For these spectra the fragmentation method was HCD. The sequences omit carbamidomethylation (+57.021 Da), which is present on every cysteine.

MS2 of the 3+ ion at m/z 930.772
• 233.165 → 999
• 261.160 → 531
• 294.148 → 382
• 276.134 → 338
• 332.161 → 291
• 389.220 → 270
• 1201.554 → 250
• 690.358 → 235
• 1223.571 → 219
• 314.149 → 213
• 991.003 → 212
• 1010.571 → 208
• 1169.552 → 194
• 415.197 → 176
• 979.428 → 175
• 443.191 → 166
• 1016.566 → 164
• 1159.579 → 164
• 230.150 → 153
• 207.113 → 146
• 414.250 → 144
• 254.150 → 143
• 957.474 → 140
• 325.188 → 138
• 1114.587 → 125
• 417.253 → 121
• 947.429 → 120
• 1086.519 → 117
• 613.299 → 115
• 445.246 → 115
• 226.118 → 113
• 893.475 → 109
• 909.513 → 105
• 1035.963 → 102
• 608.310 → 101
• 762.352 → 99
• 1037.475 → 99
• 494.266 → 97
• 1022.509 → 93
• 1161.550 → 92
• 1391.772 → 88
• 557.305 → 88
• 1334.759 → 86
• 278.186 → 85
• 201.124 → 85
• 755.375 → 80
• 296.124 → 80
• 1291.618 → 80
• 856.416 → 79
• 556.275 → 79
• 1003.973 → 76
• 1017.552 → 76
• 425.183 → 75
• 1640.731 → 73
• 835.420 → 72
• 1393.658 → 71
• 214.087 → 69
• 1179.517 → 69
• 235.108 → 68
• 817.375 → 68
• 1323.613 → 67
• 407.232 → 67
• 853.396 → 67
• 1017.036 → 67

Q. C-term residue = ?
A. The residue is lysine (K).

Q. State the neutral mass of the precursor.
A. 2789.294 Da, i.e. (m/z − 1.00728) × 3.

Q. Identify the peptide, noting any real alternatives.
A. LFQPSFLGMESCGIHETTFNSIM(ox)K
ID confidence: very high, 99%

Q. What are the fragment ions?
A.
- a2, 233.17
- b2, 261.16
- y2, 294.15
- int PSF, 332.16
- b3, 389.22
- y21^2, 1201.55
- y10, 1223.57
- int PSF-H2O, 314.15
- y21-CH4SO^2, 1169.55
- y17^2, 979.43
- y10-CH4SO, 1159.58
- y2-CH4SO, 230.15
- y8, 957.47
- y17-CH4SO^2, 947.43
- y9, 1086.52
- int PSFL, 445.25
- y8-CH4SO, 893.48
- y18^2, 1035.96
- y5, 608.31
- y4, 494.27
- y9-CH4SO, 1022.51
- y6, 755.38
- y7, 856.42
- b5-NH3, 556.28
- y18-CH4SO^2, 1003.97
- y14, 1640.73
- y12, 1393.66
- y3, 407.23

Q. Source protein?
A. Actin, cytoplasmic 2 (ACTG1, P63261), residues 261 to 284; the same sequence is also encoded elsewhere (other genes: 1).

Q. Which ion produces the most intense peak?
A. The m/z 233.165 peak is a2, meaning the first 2 residues (LF), charge 1+, minus CO.

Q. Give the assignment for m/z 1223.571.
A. The signal at m/z 1223.571 corresponds to y10, namely the last 10 residues (HETTFNSIMK), charge 1+.